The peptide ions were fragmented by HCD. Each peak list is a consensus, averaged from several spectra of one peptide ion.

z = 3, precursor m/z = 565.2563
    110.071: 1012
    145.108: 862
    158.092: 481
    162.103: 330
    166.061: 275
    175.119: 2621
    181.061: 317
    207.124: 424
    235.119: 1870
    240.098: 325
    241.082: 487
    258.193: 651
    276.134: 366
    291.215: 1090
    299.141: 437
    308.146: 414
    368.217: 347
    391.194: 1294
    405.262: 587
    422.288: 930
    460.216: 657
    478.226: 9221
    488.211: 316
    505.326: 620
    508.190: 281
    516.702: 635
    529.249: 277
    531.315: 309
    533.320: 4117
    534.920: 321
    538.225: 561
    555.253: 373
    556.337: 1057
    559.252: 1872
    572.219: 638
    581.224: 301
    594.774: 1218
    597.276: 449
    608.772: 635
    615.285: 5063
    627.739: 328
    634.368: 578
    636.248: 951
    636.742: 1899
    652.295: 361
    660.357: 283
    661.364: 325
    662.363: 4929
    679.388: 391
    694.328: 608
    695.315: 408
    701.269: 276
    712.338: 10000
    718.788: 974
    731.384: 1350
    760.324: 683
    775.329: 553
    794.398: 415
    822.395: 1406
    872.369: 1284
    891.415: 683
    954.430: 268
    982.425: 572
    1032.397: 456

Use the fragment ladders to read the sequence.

Precursor (3+) at m/z 565.2563: neutral mass 1692.747 Da.

Here is the y series, read from the C-terminus and starting from water plus a proton (19.018):
y1 175.119: +156.101 = R
y3 391.194: +216.075 = a gap, perhaps C + L/I, or D + T, or E + S
y4 478.226: +87.032 = S
y5 615.285: +137.059 = H
y6 712.338: +97.053 = P
y 872.369: +160.031 = a gap, perhaps C + G
y 1032.397: +160.028 = a gap, perhaps C + G
Interval from the last y ion to the full peptide (MH+): 661.36 = a gap of unknown composition

In the b series, reading runs from the N-terminus and begins at a proton (1.007):
b1 258.193: +257.186 = L/I with the terminal +144.10
b2 405.262: +147.069 = F
b3 533.320: +128.058 = Q
b4 662.363: +129.043 = E
b 822.395: +160.032 = a gap, perhaps C + G
b 982.425: +160.030 = a gap, perhaps C + G

That gives [iTRAQ4plex]-LFQE<160.032><160.030>PHS<216.075>R; these steps do not settle the rest. Each L may be isoleucine.

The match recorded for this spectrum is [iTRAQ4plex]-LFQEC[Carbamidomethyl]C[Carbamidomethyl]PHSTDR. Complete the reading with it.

C[Carbamidomethyl] weighs 160.031, for the gap of 160.032.
C[Carbamidomethyl] weighs 160.031, for the gap of 160.030.
TD weighs 216.075, for the gap of 216.075.
The peptide's calculated mass is 1692.747 Da.

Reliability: 99%
Fragment ions: 110.071 immonium H; 145.108 cleaved tag; 158.092 y1-NH3; 175.119 y1; 207.124 internal PH-CO; 235.119 internal PH; 258.193 b1; 276.134 internal FQ; 299.141 y5-H2O^2; 308.146 y5^2; 391.194 y3; 405.262 b2; 460.216 y4-H2O; 478.226 y4; 505.326 a3; 508.190 y8-NH3^2; 516.702 y8^2; 533.320 b3; 538.225 internal PHSTD; 559.252 prec-H2O^3; 572.219 y9-H2O^2; 581.224 y9^2; 597.276 y5-H2O; 608.772 b8^2; 615.285 y5; 634.368 a4; 636.248 y10-H2O^2; 636.742 y10-NH3^2; 662.363 b4; 694.328 y6-H2O; 695.315 y6-NH3; 712.338 y6; 718.788 y11^2; 760.324 b11^2; 794.398 a5; 822.395 b5; 872.369 y7; 954.430 a6; 982.425 b6; 1032.397 y8